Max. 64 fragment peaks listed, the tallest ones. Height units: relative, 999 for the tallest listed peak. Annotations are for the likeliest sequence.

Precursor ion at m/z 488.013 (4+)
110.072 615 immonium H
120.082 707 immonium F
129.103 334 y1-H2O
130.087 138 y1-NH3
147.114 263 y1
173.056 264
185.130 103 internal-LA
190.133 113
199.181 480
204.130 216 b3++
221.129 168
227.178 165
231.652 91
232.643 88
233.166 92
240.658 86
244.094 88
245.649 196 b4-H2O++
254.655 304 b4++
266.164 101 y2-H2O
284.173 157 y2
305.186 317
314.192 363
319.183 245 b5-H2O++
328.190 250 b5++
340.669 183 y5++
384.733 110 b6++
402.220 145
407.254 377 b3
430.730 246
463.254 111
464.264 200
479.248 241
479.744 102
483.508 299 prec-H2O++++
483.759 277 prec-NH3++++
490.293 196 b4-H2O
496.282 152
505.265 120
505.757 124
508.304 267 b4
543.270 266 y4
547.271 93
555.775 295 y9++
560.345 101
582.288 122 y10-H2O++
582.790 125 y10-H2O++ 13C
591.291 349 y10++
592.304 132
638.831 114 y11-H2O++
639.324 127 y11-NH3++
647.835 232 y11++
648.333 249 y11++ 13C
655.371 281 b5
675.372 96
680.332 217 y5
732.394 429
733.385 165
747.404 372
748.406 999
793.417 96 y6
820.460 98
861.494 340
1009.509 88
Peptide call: RIHTFLATSELHMQHK (0.99)
Mods: none
Cleavages seen: 10 of 15
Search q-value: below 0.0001
Protein: 2-isopropylmalate synthase (leuA, A0A4P6HM07)
Protein positions: 97-112
Observed mass: 1948.023 Da

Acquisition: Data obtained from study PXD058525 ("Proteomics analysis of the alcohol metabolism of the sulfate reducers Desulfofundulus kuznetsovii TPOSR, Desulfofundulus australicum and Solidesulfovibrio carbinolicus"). Experimental condition: material: cells; genotype: wild type; treatment: electron donor: ethanol; dose: 20 mM; medium: sulfate basal medium with cobalt and vitamin B12; time: mid-exponential phase. Cleaved with trypsin. Note that the data were acquired on Orbitrap Exploris 480 with HCD fragmentation.